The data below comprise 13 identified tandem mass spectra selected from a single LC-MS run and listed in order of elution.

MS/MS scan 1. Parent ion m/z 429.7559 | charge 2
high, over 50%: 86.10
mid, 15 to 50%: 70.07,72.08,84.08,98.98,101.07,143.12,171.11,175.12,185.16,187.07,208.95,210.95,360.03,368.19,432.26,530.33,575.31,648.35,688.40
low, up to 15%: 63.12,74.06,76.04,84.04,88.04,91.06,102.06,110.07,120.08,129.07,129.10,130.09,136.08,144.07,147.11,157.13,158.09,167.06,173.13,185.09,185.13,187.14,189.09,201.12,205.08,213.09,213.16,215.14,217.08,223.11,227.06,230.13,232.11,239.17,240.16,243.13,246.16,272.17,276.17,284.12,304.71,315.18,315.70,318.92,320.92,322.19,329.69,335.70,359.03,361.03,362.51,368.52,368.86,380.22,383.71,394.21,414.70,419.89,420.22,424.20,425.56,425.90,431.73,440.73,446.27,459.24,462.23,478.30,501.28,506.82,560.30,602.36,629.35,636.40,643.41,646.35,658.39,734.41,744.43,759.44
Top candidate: VALETIGR
How sure: fairly confident
Chemical formula: C37H67N11O12
Error: +0.2 ppm
Intensity explained: 28%
Backbone bonds with an ion: 5 of 7
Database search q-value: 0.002
Organism: Synechocystis sp.
Order not shown by the fragments: T5-G7
Peak assignments: 72.08 is V immonium | 74.06 is T immonium | 84.04 is E-H2O immonium | 86.10 is L/I immonium | 102.06 is E immonium | 143.12 is a2 | 158.09 is y1-NH3 | 171.11 is b2 | 175.12 is y1 | 335.70 is y6-H2O 2+ | 380.22 is y7 2+ | 446.27 is y4 | 575.31 is y5 | 688.40 is y6 | 759.44 is y7

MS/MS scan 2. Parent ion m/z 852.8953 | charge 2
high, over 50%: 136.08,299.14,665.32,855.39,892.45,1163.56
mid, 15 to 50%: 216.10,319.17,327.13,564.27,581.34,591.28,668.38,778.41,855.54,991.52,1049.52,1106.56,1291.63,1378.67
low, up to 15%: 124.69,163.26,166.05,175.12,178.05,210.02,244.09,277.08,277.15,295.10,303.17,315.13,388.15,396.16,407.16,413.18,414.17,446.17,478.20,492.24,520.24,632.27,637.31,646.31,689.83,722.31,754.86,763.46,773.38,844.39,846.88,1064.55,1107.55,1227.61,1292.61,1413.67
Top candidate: YYSQGDVNLTGSTGSR
How sure: confident
Chemical formula: C71H109N21O28
Error: +0.6 ppm
Intensity explained: 61%
Backbone bonds with an ion: 11 of 15
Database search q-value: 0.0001
Organism: Synechocystis sp.
Order not shown by the fragments: G11-T13, G14-S15
Peak assignments: 136.08 is Y immonium | 175.12 is y1 | 216.10 is SQ internal | 299.14 is a2 | 319.17 is y3 | 327.13 is b2 | 388.15 is SQGD internal | 396.16 is b3-H2O | 414.17 is b3 | 564.27 is y6 | 637.31 is y13-H2O 2+ | 646.31 is y13 2+ | 665.32 is y7 | 689.83 is y14 2+ | 778.41 is y8 | 844.39 is prec-NH3 2+ | 892.45 is y9 | 991.52 is y10 | 1106.56 is y11 | 1163.56 is y12 | 1291.63 is y13 | 1378.67 is y14

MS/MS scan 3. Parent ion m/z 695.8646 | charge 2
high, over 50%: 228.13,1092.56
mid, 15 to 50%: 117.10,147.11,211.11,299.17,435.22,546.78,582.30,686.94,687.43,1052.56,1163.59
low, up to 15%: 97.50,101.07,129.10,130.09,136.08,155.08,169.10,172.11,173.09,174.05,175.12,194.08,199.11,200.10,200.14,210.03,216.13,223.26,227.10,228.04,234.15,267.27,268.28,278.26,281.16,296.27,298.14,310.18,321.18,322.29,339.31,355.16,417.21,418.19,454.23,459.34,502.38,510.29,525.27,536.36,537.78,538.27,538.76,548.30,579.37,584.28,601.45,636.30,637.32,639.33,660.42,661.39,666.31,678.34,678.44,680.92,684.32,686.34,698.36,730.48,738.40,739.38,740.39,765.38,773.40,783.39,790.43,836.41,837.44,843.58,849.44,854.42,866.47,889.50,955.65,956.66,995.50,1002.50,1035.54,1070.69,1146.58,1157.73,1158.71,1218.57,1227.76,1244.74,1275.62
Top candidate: VQAPEQVETVYK
How sure: confident
Chemical formula: C62H99N15O21
Error: +0.5 ppm
Intensity explained: 58%
Backbone bonds with an ion: 9 of 11
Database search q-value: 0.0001
Organism: Synechocystis sp.
Order not shown by the fragments: V1-Q2, T9-V10
Peak assignments: 101.07 is Q immonium | 129.10 is y1-H2O | 130.09 is y1-NH3 | 136.08 is Y immonium | 147.11 is y1 | 169.10 is AP internal | 172.11 is QA-CO internal | 199.11 is PE-CO internal | 200.10 is QA internal | 200.14 is a2 | 211.11 is b2-NH3 | 227.10 is PE internal | 228.13 is b2 | 281.16 is b3-H2O | 298.14 is APE internal | 299.17 is b3 | 310.18 is y2 | 355.16 is PEQ internal | 454.23 is PEQV internal | 510.29 is y4 | 525.27 is b5 | 537.78 is y9-H2O 2+ | 538.27 is y9-H2O 2+ M+1 | 546.78 is y9 2+ | 582.30 is y10 2+ | 636.30 is b6-NH3 | 637.32 is y11-H2O 2+ | 639.33 is y5 | 684.32 is PEQVET internal | 738.40 is y6 | 849.44 is y7-NH3 | 995.50 is y8 | 1092.56 is y9 | 1163.59 is y10

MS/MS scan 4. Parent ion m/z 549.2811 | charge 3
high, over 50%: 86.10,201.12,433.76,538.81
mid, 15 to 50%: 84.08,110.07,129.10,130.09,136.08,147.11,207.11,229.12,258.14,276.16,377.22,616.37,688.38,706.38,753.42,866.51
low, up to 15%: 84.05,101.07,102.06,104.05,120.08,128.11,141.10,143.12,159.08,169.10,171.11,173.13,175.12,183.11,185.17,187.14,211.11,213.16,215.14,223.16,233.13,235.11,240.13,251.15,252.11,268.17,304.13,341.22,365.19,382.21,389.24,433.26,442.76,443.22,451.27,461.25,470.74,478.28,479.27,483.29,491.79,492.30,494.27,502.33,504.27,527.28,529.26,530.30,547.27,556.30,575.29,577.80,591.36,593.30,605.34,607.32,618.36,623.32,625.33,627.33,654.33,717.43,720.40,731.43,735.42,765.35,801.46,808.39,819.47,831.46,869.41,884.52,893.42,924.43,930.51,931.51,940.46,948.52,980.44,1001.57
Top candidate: AYSAVTLATNHNLDR
How sure: confident
Chemical formula: C70H112N22O24
Error: -0.3 ppm
Intensity explained: 25%
Backbone bonds with an ion: 8 of 14
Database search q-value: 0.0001
Organism: Synechocystis sp.
Order not shown by the fragments: A1-Y2, S3-A4, T9-N10, H11-D14
Peak assignments: 86.10 is L/I immonium | 110.07 is H immonium | 136.08 is Y immonium | 175.12 is y1 | 207.11 is a2 | 235.11 is b2 | 240.13 is SAV-H2O internal | 258.14 is SAV internal | 304.13 is b3-H2O | 365.19 is HNL internal | 470.74 is y8 2+ | 527.28 is y9 2+ | 575.29 is b6-H2O | 577.80 is y10 2+ | 593.30 is b6 | 627.33 is y11 2+ | 654.33 is y5 | 688.38 is b7-H2O | 706.38 is b7 | 869.41 is y7 | 940.46 is y8
Apparently also in the isolation window: EVLHNLLEK, charge 2, m/z 547.81; its peaks: 147.11 is y1 | 229.12 is b2 | 276.16 is y2 | 389.24 is y3 | 502.33 is y4 | 616.37 is y5 | 753.42 is y6 | 819.47 is b7 | 866.51 is y7 | 948.52 is b8

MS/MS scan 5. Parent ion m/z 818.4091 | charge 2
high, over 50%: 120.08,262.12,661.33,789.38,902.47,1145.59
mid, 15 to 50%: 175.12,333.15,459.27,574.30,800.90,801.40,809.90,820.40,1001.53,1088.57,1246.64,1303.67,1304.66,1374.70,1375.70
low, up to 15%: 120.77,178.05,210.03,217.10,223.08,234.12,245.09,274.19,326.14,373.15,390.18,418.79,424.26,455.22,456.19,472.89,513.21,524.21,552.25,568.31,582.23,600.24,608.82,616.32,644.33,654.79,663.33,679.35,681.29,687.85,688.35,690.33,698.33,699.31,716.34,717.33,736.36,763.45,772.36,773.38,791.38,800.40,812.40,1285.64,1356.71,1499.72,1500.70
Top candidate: FNAGTGSVLQSDGQVR
How sure: confident
Chemical formula: C68H110N22O25
Error: +1.5 ppm
Intensity explained: 76%
Backbone bonds with an ion: 13 of 15
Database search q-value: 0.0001
Organism: Synechocystis sp.
Order not shown by the fragments: F1-N2, G13-Q14
Peak assignments: 120.08 is F immonium | 175.12 is y1 | 234.12 is a2 | 245.09 is b2-NH3 | 262.12 is b2 | 274.19 is y2 | 333.15 is b3 | 373.15 is b4-NH3 | 390.18 is b4 | 459.27 is y4 | 574.30 is y5 | 661.33 is y6 | 687.85 is y14 2+ | 688.35 is y14 2+ M+1 | 716.34 is b8-H2O | 736.36 is y15-NH3 2+ | 772.36 is y7-NH3 | 789.38 is y7 | 809.90 is prec-NH3 2+ | 902.47 is y8 | 1001.53 is y9 | 1088.57 is y10 | 1145.59 is y11 | 1246.64 is y12 | 1303.67 is y13 | 1304.66 is y13 M+1 | 1374.70 is y14 | 1375.70 is y14 M+1

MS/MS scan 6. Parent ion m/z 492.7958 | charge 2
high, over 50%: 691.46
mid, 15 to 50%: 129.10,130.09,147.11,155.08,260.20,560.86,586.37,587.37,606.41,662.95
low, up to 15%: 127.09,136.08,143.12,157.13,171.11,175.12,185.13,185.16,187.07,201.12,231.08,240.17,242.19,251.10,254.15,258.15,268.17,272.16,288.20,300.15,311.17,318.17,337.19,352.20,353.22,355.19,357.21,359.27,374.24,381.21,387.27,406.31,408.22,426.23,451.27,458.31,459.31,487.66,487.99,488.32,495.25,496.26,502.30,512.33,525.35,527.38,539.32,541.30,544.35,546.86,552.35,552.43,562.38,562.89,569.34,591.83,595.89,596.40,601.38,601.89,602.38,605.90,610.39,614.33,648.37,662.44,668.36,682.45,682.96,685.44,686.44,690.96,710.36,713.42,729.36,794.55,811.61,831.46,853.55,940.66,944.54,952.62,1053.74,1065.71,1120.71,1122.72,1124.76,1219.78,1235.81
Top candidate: EGLVQAVIR
How sure: fairly confident
Chemical formula: C43H77N13O13
Error: +0.7 ppm
Intensity explained: 8%
Backbone bonds with an ion: 7 of 8
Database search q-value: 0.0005
Organism: Synechocystis sp.
Order not shown by the fragments: E1-G2
Peak assignments: 175.12 is y1 | 187.07 is b2 | 272.16 is a3 | 288.20 is y2 | 300.15 is b3 | 381.21 is b4-H2O | 387.27 is y3 | 458.31 is y4 | 569.34 is y5-NH3 | 586.37 is y5 | 685.44 is y6

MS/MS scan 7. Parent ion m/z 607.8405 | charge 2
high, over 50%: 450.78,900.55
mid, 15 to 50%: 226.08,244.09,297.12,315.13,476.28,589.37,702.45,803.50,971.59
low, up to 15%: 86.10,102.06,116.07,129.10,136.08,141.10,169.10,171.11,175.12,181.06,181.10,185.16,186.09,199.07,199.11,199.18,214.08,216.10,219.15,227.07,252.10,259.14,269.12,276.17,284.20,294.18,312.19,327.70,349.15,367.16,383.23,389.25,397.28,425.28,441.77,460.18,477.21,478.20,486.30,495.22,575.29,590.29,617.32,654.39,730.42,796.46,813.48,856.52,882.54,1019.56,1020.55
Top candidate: ENAPTLLSLTR
How sure: confident
Chemical formula: C52H91N15O18
Error: -0.2 ppm
Intensity explained: 83%
Backbone bonds with an ion: 9 of 10
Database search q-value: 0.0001
Organism: Synechocystis sp.
Order not shown by the fragments: E1-N2
Peak assignments: 86.10 is L/I immonium | 102.06 is a1 | 141.10 is AP-CO internal | 169.10 is AP internal | 171.11 is PT-CO internal | 175.12 is y1 | 181.10 is PT-H2O internal | 186.09 is NA internal | 199.11 is PT internal | 216.10 is a2 | 226.08 is b2-H2O | 227.07 is b2-NH3 | 244.09 is b2 | 259.14 is y2-NH3 | 276.17 is y2 | 294.18 is PTL-H2O internal | 297.12 is b3-H2O | 312.19 is PTL internal | 315.13 is b3 | 389.25 is y3 | 425.28 is PTLL internal | 441.77 is y8-H2O 2+ | 450.78 is y8 2+ | 476.28 is y4 | 486.30 is y9 2+ | 495.22 is b5-H2O | 589.37 is y5 | 702.45 is y6 | 803.50 is y7 | 882.54 is y8-H2O | 900.55 is y8 | 971.59 is y9

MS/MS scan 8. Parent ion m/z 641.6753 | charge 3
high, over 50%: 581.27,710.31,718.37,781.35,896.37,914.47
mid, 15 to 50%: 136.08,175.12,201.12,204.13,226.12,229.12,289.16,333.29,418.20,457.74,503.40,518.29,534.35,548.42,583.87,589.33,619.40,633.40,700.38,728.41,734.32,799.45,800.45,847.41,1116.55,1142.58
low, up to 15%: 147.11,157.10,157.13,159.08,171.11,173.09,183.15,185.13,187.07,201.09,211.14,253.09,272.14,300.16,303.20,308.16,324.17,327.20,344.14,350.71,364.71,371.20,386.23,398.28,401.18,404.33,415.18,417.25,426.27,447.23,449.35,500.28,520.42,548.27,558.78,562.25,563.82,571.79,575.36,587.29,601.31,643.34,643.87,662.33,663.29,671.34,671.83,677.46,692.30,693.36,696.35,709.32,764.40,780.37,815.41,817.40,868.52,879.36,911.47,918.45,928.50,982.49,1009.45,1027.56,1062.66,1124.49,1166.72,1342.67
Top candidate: GVLGVGVPQPTAIADC(+57.02)AAAR
How sure: fairly confident
Chemical formula: C82H139N25O26S
Error: -0.2 ppm
Intensity explained: 11%
Backbone bonds with an ion: 10 of 19
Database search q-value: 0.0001
Organism: Synechocystis sp.
Order not shown by the fragments: G1-V2, L3-G4, G6-V7, P8-Q9, P10-T11, D15-A19
Peak assignments: 157.10 is b2 | 175.12 is y1 | 327.20 is b4 | 371.20 is y4-NH3 | 398.28 is a5 | 426.27 is b5 | 558.78 is y11 2+ | 662.33 is y13-H2O 2+ | 663.29 is y6 | 671.34 is y13 2+ | 734.32 is y7 | 847.41 is y8 | 918.45 is y9 | 1116.55 is y11

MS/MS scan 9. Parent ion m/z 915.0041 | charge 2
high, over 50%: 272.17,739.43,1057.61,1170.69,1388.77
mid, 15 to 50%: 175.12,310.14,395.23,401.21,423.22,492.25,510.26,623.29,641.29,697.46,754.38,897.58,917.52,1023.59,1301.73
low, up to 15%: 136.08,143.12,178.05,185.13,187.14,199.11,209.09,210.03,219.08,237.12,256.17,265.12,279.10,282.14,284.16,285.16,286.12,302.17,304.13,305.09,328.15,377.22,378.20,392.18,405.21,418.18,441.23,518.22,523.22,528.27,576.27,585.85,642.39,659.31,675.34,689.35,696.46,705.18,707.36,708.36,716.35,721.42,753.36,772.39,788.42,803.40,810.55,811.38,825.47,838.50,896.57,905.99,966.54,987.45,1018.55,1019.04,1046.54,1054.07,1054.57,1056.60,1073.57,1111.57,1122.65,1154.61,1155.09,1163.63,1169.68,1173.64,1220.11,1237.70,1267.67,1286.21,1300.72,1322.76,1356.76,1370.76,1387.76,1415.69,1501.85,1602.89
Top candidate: TYLESLVGQVPPGIEVK
How sure: fairly confident
Chemical formula: C84H137N19O26
Error: -2.5 ppm
Intensity explained: 14%
Backbone bonds with an ion: 9 of 16
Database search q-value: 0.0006
Organism: Synechocystis sp.
Order not shown by the fragments: T1-Y2, S5-L6, P12-K17
Peak assignments: 136.08 is Y immonium | 237.12 is a2 | 265.12 is b2 | 378.20 is b3 | 576.27 is b5-H2O | 642.39 is y6 | 689.35 is b6-H2O | 707.36 is b6 | 721.42 is y7-H2O | 739.43 is y7 | 788.42 is b7-H2O | 838.50 is y8 | 905.99 is prec-H2O 2+ | 966.54 is y9 | 1023.59 is y10 | 1122.65 is y11 | 1267.67 is b12-NH3 | 1322.76 is y13

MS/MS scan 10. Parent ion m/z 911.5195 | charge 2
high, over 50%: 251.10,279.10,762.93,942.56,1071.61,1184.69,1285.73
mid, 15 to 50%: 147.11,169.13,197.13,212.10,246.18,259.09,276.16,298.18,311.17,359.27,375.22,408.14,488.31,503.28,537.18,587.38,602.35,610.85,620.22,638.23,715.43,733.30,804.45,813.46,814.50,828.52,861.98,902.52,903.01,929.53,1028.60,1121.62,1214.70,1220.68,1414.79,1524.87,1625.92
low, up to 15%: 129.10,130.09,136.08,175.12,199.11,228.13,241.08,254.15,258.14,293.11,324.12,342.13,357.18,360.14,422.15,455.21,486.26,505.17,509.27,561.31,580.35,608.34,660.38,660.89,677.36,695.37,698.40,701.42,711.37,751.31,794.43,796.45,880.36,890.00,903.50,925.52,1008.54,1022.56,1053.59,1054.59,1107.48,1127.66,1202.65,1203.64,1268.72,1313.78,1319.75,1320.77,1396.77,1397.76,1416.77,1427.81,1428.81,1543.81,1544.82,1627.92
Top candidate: VPTPNVSVVDLVVQVEK
How sure: confident
Chemical formula: C82H140N20O26
Error: -0.2 ppm
Intensity explained: 40%
Backbone bonds with an ion: 16 of 16
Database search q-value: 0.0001
Organism: Synechocystis sp.
Order not shown by the fragments: none
Peak assignments: 129.10 is y1-H2O | 130.09 is y1-NH3 | 147.11 is y1 | 169.13 is a2 | 197.13 is b2 | 258.14 is y2-H2O | 276.16 is y2 | 298.18 is b3 | 311.17 is PNV internal | 357.18 is QVE internal | 375.22 is y3 | 486.26 is y4-NH3 | 503.28 is y4 | 509.27 is b5 | 580.35 is a6 | 602.35 is y5 | 608.34 is b6 | 677.36 is b7-H2O | 695.37 is b7 | 701.42 is y6 | 762.93 is y14 2+ | 794.43 is b8 | 804.45 is y15-H2O 2+ | 813.46 is y15 2+ | 814.50 is y7 | 861.98 is y16 2+ | 902.52 is prec-H2O 2+ | 903.01 is prec-NH3 2+ | 929.53 is y8 | 1008.54 is b10 | 1028.60 is y9 | 1121.62 is b11 | 1127.66 is y10 | 1203.64 is b12-NH3 | 1214.70 is y11 | 1220.68 is b12 | 1313.78 is y12 | 1319.75 is b13 | 1427.81 is y13 | 1428.81 is y13 M+1 | 1524.87 is y14 | 1625.92 is y15

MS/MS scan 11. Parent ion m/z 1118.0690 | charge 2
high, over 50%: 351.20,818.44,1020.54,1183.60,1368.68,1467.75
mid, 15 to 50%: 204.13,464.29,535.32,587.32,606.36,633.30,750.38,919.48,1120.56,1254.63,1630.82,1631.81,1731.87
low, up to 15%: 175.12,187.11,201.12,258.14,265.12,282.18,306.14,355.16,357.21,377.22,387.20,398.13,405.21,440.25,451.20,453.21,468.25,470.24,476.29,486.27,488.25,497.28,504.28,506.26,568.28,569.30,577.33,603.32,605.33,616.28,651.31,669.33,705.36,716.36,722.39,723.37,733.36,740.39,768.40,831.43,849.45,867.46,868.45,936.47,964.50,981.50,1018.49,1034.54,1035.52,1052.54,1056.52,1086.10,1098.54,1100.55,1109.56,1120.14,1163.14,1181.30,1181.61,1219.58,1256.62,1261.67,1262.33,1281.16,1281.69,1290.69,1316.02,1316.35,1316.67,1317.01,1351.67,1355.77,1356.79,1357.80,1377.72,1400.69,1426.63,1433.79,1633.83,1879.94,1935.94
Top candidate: VSLGFTYVNAYTTPDAAIFGK
How sure: confident
Chemical formula: C105H155N23O31
Error: -1.1 ppm
Intensity explained: 71%
Backbone bonds with an ion: 17 of 20
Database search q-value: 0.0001
Organism: Synechocystis sp.
Order not shown by the fragments: V1-S2, P14-D15, G20-K21
Peak assignments: 187.11 is b2 | 201.12 is SL internal | 204.13 is y2 | 258.14 is SLG internal | 265.12 is TY internal | 282.18 is b3-H2O | 306.14 is GFT internal | 351.20 is y3 | 355.16 is PDAA internal | 357.21 is b4 | 405.21 is SLGF internal | 464.29 is y4 | 468.25 is PDAAI internal | 476.29 is a5 | 486.27 is b5-H2O | 504.28 is b5 | 535.32 is y5 | 587.32 is b6-H2O | 605.33 is b6 | 606.36 is y6 | 740.39 is a7 | 750.38 is b7-H2O | 768.40 is b7 | 818.44 is y8 | 849.45 is b8-H2O | 867.46 is b8 | 919.48 is y9 | 981.50 is b9 | 1020.54 is y10 | 1034.54 is b10-H2O | 1035.52 is b10-NH3 | 1052.54 is b10 | 1109.56 is prec-NH3 2+ | 1183.60 is y11 | 1254.63 is y12 | 1316.67 is b12 | 1368.68 is y13 | 1400.69 is b13-NH3 | 1467.75 is y14 | 1630.82 is y15 | 1631.81 is y15 M+1 | 1731.87 is y16 | 1935.94 is y18

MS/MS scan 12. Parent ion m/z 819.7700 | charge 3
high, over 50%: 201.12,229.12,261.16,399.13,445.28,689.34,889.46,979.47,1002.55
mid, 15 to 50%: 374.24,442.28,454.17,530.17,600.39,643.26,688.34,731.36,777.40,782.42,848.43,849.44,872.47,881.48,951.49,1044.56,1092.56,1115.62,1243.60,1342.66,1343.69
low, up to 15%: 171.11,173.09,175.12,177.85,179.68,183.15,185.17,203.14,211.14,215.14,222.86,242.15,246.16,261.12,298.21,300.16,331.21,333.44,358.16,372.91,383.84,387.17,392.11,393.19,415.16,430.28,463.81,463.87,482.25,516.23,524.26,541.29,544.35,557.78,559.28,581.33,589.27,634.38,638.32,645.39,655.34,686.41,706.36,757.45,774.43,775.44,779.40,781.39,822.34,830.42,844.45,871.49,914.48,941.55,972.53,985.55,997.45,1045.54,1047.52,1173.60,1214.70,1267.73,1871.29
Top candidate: GILQENPGAAYEVILDETVALNK
How sure: confident
Chemical formula: C109H177N27O37
Error: +3.4 ppm
Intensity explained: 30%
Backbone bonds with an ion: 14 of 22
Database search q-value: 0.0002
Organism: Synechocystis sp.
Order not shown by the fragments: G1-I2, L3-E5, P7-A10, Y11-E12, N22-K23
Peak assignments: 171.11 is b2 | 261.16 is y2 | 358.16 is LDE internal | 374.24 is y3 | 445.28 is y4 | 524.26 is b5-NH3 | 541.29 is b5 | 544.35 is y5 | 589.27 is PGAAYE internal | 638.32 is b6-NH3 | 645.39 is y6 | 655.34 is b6 | 774.43 is y7 | 844.45 is y16-H2O 2+ | 889.46 is y8 | 951.49 is b10 | 1002.55 is y9 | 1115.62 is y10 | 1214.70 is y11 | 1243.60 is b12 | 1342.66 is b13

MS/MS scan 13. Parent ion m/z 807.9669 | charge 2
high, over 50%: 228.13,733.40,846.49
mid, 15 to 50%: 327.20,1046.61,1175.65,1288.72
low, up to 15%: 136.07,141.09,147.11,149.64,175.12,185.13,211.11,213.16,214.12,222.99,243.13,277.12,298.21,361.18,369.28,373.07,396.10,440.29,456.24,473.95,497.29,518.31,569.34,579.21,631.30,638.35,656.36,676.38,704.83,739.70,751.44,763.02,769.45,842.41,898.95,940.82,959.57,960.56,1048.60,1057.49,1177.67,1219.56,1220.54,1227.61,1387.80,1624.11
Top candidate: INVLESLLGSAMVLR
How sure: confident
Chemical formula: C71H127N19O21S
Error: +1.1 ppm
Intensity explained: 74%
Backbone bonds with an ion: 10 of 14
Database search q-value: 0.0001
Organism: Synechocystis sp.
Order not shown by the fragments: I1-N2, S10-A11, M12-L14
Peak assignments: 175.12 is y1 | 211.11 is b2-NH3 | 213.16 is VL internal | 214.12 is NV internal | 228.13 is b2 | 243.13 is LE internal | 327.20 is b3 | 440.29 is b4 | 456.24 is NVLE internal | 518.31 is y4 | 569.34 is b5 | 638.35 is b6-H2O | 656.36 is b6 | 676.38 is y6 | 733.40 is y7 | 751.44 is b7-H2O | 769.45 is b7 | 846.49 is y8 | 959.57 is y9 | 1046.61 is y10 | 1175.65 is y11 | 1288.72 is y12 | 1387.80 is y13

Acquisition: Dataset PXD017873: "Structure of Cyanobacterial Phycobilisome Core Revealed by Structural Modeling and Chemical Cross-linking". Sample source (organism): Synechocystis sp. PCC 6803 substr. GT-S. The protein sample was treated with trypsin for digestion. The instrument in this experiment was Q Exactive HF.